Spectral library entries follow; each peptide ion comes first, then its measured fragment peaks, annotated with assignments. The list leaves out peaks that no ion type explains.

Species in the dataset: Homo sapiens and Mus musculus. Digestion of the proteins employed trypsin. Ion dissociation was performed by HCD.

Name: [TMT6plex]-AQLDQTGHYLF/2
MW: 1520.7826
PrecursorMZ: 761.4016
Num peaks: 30
110.0711 65 immonium H
136.0756 7 immonium Y
167.0925 21 internal-GH-CO
195.0874 5 internal-GH
230.1700 27 tag ion
249.1595 10 internal-YL-CO
273.1347 9 internal-HY-CO
273.2124 4 a1
277.1550 4 internal-YL
296.1353 4 internal-TGH
301.1297 7 internal-HY
301.2066 6 b1
358.1512 6 internal-GHY
429.2656 16 b2
531.7843 3 b8-H2O++
540.7848 63 b8++
542.3500 12 b3
613.3118 3 b9-H2O++
622.3164 12 b9++
657.3765 44 b4
757.4393 5 a5
785.4337 22 b5
858.4861 6 a6
886.4808 29 b6
915.5033 4 a7
925.4916 11 b7-H2O
926.4799 5 b7-NH3
943.5010 100 b7
1052.5632 5 a8
1080.5598 4 b8
Confidence in the match: 99%

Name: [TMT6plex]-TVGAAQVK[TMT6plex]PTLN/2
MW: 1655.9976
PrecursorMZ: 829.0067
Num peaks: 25
230.1697 100 tag ion
246.1443 4 y2
303.2235 10 a1
331.2181 38 b1
402.2938 8 a2
427.2262 6 y4-NH3
430.2877 16 b2
444.2467 7 y4
487.3094 18 b3
530.3505 8 a4
558.3466 21 b4
585.3916 6 internal-QVK[TMT6plex]
607.3893 54 b8++
629.3814 19 b5
656.4311 5 internal-AQVK[TMT6plex]
706.4432 14 b10++
729.4526 6 a6
757.4444 33 b6
762.9837 7 b11++
784.4900 12 y5-NH3
801.5045 13 y5
820.4953 23 prec-NH3++
856.5135 20 b7
883.5564 7 y6-NH3
900.5657 6 y6
Confidence in the match: 99%

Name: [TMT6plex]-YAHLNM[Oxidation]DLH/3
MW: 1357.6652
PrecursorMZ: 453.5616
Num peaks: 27
110.0710 97 immonium H
136.0753 3 immonium Y
156.0765 77 y1
209.1023 2 internal-AH
228.1341 5 internal-LN
230.1698 35 tag ion
251.1494 9 y2-H2O
262.0855 4 internal-NM[Oxidation]
263.0675 3 internal-M[Oxidation]D
269.1605 20 y2
301.1681 39 b3++
322.1873 3 internal-AHL
357.7104 7 b4++
365.2382 10 a1
377.1121 7 internal-NM[Oxidation]D
384.1853 3 y3
393.2327 38 b1
414.7311 20 b5++
436.2749 20 a2
464.2694 100 b2
467.2232 4 y4-CH4SO
545.7621 3 b7++
573.3329 19 a3
581.2658 6 y5-CH4SO
601.3276 50 b3
694.3479 3 y6-CH4SO
714.4137 5 b4
Confidence in the match: 99%